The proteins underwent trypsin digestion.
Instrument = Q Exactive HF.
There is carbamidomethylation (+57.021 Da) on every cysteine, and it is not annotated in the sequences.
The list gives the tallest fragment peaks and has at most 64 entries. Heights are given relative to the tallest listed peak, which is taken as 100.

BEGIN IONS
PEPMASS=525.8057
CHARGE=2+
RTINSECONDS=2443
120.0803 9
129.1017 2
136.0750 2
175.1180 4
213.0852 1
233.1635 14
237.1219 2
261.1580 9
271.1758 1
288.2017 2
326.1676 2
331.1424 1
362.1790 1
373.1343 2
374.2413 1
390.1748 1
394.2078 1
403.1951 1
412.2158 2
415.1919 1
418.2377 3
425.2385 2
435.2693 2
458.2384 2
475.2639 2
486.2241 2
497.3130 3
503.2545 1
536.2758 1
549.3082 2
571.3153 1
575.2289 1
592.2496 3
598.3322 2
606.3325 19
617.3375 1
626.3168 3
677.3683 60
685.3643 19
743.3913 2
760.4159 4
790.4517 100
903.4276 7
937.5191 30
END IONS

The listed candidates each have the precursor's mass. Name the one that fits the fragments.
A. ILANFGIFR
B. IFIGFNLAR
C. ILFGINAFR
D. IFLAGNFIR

D fits best. Matched fragment ions of the b and y series: 3 for A, 6 for B, 4 for C and 10 for D.

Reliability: 99%
Fragment ions:
120.0803	Imm-F
175.1180	y1
233.1635	a2
261.1580	b2
271.1758	y2-17
288.2017	y2
374.2413	b3
390.1748	internal AGNF
418.2377	y3-17
435.2693	y3
549.3082	y4
598.3322	b6-18
606.3325	y5
677.3683	y6
790.4517	y7
937.5191	y8